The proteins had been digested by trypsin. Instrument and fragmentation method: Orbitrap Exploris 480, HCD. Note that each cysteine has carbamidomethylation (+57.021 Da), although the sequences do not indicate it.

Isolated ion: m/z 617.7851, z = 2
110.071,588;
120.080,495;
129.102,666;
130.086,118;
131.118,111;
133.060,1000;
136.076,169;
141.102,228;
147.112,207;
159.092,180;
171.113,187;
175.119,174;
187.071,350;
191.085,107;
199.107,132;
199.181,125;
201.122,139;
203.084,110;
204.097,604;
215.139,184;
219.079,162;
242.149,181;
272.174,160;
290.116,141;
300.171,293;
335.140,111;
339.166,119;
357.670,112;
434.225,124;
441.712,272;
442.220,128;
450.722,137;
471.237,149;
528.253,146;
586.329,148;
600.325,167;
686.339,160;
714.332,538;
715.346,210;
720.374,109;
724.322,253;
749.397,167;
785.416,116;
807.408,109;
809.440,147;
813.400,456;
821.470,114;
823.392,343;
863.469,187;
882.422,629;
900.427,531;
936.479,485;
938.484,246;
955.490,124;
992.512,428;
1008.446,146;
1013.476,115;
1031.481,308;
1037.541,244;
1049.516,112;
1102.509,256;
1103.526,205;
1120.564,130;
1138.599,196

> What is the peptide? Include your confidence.
HYGIGWVSMAN, probability 99%

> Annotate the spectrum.
y(1)	133.060
y(2)	204.097
y(3)	335.140
b(4)	471.237
b(5)	528.253
b(6)	714.332
b(6)^2	357.670
b(7)	813.400
b(8)	900.427
b(8)^2	450.722
b(9)	1031.481
b(10)	1102.509
y(2)-17	187.071
b(8)-18	882.422
b(8)-18^2	441.712
b(9)-18	1013.476
a(6)	686.339
int GI	171.113
int SM-28	191.085
int MA	203.084
int SM	219.079
int SMA	290.116
imm. H	110.071
imm. Y	136.076
imm. W	159.092

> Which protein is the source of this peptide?
Peptidyl-prolyl cis-trans isomerase C (PPIC, P45877), residues 126 to 136.

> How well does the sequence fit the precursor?
The computed m/z is 617.7873; the error is therefore -3.6 ppm.